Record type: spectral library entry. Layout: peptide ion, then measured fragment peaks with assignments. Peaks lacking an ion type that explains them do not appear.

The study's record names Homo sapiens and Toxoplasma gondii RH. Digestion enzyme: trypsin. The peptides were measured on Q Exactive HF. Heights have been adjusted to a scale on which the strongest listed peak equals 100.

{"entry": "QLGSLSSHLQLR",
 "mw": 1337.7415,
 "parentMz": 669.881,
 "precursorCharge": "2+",
 "masses": [175.119, 214.156, 369.176, 416.262, 529.347, 549.305, 660.875, 666.408, 753.440, 792.394, 810.415, 822.452, 840.470, 906.472, 923.492, 953.555, 1040.584, 1097.608],
 "heights": [4, 4, 4, 4, 7, 4, 28, 10, 21, 3, 4, 5, 53, 3, 3, 18, 15, 100],
 "assignment": ["y1", "a2", "b4-17", "y3", "y4", "y10^2", "p-18^2", "y5", "y6", "b8-18", "b8", "y7-18", "y7", "b9-17", "b9", "y8", "y9", "y10"]}
Est. probability: 99%

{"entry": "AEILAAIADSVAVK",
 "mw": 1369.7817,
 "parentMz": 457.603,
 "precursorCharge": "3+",
 "masses": [129.103, 147.113, 246.182, 256.166, 298.215, 314.172, 317.219, 373.174, 428.254, 480.287, 498.295, 503.321, 569.333, 618.350, 689.386],
 "heights": [5, 9, 6, 5, 5, 8, 10, 10, 9, 5, 13, 16, 15, 46, 100],
 "assignment": ["y1-18", "y1", "y2", "int. LAA", "int. ILA", "b3", "y3", "int. ADSV", "y9-18^2", "b5-18", "b5", "y5", "b6", "y6", "y7"]}
Est. probability: 99%

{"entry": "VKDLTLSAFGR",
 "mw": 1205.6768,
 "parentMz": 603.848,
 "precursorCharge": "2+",
 "masses": [120.081, 175.120, 343.199, 537.279, 545.309, 554.314, 650.366, 751.411, 864.495, 961.506, 979.522],
 "heights": [3, 5, 3, 9, 4, 3, 15, 34, 31, 12, 100],
 "assignment": ["imm F", "y1", "b3", "y5", "y10-18^2", "y10^2", "y6", "y7", "y8", "y9-18", "y9"]}
Est. probability: 99%

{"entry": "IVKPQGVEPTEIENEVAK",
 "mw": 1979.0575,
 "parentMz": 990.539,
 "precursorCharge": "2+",
 "masses": [129.103, 185.165, 218.151, 226.120, 283.141, 317.218, 354.216, 382.209, 446.260, 511.250, 560.308, 570.281, 689.344, 802.427, 811.899, 820.415, 851.512, 884.463, 1111.551, 1129.577, 1240.603, 1258.618, 1414.713, 1639.828],
 "heights": [5, 1, 2, 2, 2, 1, 2, 4, 1, 8, 4, 1, 4, 7, 7, 19, 3, 18, 6, 72, 12, 25, 38, 100],
 "assignment": ["y1-18", "a2", "y2", "int. PQ", "int. PQG", "y3", "int. KPQ", "int. PQGV", "y4", "int. PQGVE", "y5", "int. PTEIE", "y6", "y7", "y15-17^2", "y15^2", "b8", "y16^2", "y10-18", "y10", "y11-18", "y11", "y13", "y15"]}
Est. probability: 99%